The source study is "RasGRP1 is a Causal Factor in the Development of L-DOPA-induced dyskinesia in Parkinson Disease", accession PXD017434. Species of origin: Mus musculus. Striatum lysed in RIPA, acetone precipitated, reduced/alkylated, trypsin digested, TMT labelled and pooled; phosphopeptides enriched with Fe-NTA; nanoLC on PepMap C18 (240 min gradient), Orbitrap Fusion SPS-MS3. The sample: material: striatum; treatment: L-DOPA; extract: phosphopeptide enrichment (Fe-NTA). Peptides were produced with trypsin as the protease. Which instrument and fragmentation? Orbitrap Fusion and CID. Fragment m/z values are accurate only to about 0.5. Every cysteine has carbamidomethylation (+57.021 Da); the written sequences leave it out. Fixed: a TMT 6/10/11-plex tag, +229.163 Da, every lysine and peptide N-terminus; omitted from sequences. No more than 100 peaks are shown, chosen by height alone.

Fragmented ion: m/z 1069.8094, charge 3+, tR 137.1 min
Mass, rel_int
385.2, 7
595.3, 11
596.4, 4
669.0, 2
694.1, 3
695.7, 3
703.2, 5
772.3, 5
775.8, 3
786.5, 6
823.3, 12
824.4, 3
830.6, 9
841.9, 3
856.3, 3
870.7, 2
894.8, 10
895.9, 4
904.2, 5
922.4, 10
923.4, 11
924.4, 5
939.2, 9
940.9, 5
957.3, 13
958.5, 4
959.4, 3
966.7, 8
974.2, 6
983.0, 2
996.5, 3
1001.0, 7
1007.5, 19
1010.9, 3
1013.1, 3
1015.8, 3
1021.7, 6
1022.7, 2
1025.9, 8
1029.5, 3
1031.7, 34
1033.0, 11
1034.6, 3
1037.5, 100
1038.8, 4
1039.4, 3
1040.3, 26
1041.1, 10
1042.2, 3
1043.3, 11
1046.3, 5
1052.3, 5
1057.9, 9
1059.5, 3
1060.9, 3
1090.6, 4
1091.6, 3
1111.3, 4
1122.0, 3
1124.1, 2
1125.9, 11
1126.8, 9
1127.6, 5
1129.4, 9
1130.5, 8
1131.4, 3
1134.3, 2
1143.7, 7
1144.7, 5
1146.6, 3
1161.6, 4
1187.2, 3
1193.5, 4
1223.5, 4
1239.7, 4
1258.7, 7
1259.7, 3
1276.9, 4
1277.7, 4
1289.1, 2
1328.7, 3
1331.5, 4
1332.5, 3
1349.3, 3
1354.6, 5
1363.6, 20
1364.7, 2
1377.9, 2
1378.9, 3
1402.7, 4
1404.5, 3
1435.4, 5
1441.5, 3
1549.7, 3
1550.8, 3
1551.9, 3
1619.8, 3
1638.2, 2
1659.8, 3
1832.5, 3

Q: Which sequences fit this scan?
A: YSDVEVPASVTGHSFASDGDSGTCS(+79.97)PLR (85%); alternatively YSDVEVPASVTGHSFASDGDSGT(+79.97)CSPLR (10%)

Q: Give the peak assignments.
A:
  385.2 y3
  957.3 y8
  1129.4 y10
  1331.5 y12
  595.3 b3
  823.3 b5
  922.4 b6
  1090.6 b8
  1040.3 b18^2+
  1125.9 b20^2+
  1328.7 b24^2+
  772.3 y7-H3PO4
  1146.6 y11-H3PO4
  1363.6 b25-H3PO4^2+
  894.8 b15-H2O^2+ or b15-NH3^2+
  1037.5 precursor-H3PO4^3+
  596.4 b3 iso1
  824.4 b5 iso1
  958.5 y8 iso1
  1091.6 b8 iso1
  1130.5 y10 iso1
  1332.5 y12 iso1